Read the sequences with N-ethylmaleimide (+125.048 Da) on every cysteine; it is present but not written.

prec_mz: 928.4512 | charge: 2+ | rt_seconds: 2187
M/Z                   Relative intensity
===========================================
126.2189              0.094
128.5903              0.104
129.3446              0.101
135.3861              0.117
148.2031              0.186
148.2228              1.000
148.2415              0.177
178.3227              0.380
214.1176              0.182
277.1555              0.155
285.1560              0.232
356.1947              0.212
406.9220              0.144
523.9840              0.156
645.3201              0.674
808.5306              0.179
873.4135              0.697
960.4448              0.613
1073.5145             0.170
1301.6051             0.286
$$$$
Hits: {"AAAAAAQNNLSPMPASNEK": "90%"}
Theoretical neutral mass: 1854.8894 Da
Explained intensity: 52%
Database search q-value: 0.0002
Neutral mass: 1854.888 Da
Peaks accounted for: {"645.3201": "y6", "873.4135": "y8", "960.4448": "y9", "1073.5145": "y10", "1301.6051": "y12", "214.1176": "b3", "285.1560": "b4", "356.1947": "b5"}

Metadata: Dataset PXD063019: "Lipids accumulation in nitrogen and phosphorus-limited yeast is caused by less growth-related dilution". Species in the dataset: Yarrowia lipolytica and Rhodotorula toruloides. Recorded for this sample: strain: IFO0880; material: cells; method: label-free data-dependent acquisition, Orbitrap Fusion Lumos. For digestion, trypsin was used. Fragmented using HCD.